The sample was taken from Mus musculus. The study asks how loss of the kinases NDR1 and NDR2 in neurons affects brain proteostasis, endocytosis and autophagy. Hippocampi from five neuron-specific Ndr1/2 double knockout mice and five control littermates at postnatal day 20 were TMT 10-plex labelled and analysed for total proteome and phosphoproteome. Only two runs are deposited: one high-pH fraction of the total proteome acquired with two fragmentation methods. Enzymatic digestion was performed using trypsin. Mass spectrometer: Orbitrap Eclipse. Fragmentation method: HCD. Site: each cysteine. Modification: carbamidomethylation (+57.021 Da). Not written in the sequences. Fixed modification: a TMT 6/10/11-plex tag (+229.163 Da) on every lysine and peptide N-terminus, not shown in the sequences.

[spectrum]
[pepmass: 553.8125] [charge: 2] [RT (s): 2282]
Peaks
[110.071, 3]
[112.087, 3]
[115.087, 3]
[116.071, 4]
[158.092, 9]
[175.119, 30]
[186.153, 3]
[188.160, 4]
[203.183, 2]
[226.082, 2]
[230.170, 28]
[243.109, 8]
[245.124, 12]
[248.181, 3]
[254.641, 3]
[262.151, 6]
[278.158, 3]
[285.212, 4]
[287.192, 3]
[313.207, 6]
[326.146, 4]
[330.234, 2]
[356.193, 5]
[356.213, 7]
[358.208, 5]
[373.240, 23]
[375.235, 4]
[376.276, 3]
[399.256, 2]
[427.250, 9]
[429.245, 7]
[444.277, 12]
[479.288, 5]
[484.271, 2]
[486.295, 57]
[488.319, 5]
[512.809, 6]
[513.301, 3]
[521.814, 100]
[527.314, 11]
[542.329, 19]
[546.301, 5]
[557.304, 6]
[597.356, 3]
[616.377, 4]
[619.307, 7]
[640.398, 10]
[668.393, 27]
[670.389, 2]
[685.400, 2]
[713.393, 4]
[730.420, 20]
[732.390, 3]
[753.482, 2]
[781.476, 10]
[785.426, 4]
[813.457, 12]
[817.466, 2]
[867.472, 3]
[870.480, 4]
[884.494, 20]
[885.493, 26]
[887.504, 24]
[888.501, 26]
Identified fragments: 175.12 [y1 +R], 262.15 [y2 +S], 375.24 [y3 +L], 488.32 [y4 +L], 616.38 [y5 +Q], 730.42 [y6 +N], 619.31 [b3 +M[Oxidation]NQ], 732.39 [b4 +L], 158.09 [y1-NH3], 245.12 [y2-NH3], 358.21 [y3-NH3], 713.39 [y6-NH3], 427.25 [b2-CH4SO], 668.39 [b4-CH4SO], 781.48 [b5-CH4SO], 521.81 [p-CH4SO 2+], 112.09 [R-NH3 immonium], 230.17 [tag ion]
Match: M[Oxidation]NQLLSR, 0.99
Modifications: oxidation on M1 | Theoretical neutral mass: 1105.6117 Da | Explained intensity: 43% | Bond coverage: 6 of 6 | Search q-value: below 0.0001 | Source protein: Synapsin-2 (Syn2, Q64332) | Protein positions: 415-421 | Order not fixed by the main ion series: none